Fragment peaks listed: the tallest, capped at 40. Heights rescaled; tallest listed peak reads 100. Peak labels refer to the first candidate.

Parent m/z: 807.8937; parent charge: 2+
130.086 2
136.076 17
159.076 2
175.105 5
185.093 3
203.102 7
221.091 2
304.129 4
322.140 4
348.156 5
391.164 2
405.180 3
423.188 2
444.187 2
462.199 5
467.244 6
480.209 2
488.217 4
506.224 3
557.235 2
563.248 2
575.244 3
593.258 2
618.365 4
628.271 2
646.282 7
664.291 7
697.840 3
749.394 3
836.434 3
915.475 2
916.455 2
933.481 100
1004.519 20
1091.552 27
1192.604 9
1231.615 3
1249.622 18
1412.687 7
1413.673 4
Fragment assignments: y6 618.365; y7 749.394; y8 836.434; y9 933.481; y9(2+) 467.244; y10 1004.519; y11 1091.552; y12 1192.604; y13 1249.622; y14 1412.687; b2 203.102; b4 423.188; y9-H2O 915.475; y9-NH3 916.455; y13-H2O 1231.615; y14-H2O(2+) 697.840; b2-H2O 185.093; b3-H2O 348.156; b4-H2O 405.180; b5-H2O 506.224; b6-H2O 593.258; b7-H2O 664.291; a2 175.105; internal GT 159.076; internal YG 221.091; internal TYG-H2O 304.129; internal TYG 322.140; internal MTSA 391.164; Imm-Y 136.076
What it could be:
1. TTYGTSAPSMTSAALR: 99%
Elemental formula: C67H111N19O25S
Calculated monoisotopic mass: 1613.7719 Da
Precursor error: +0.6 ppm
Matched intensity: 88%
Bond coverage: 9 of 15
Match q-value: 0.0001
Species: Rattus norvegicus
Neutral mass: 1613.773 Da

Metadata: Species of origin: Rattus norvegicus. The proteins underwent trypsin digestion. Instrument = Orbitrap Exploris 480; fragmentation = HCD.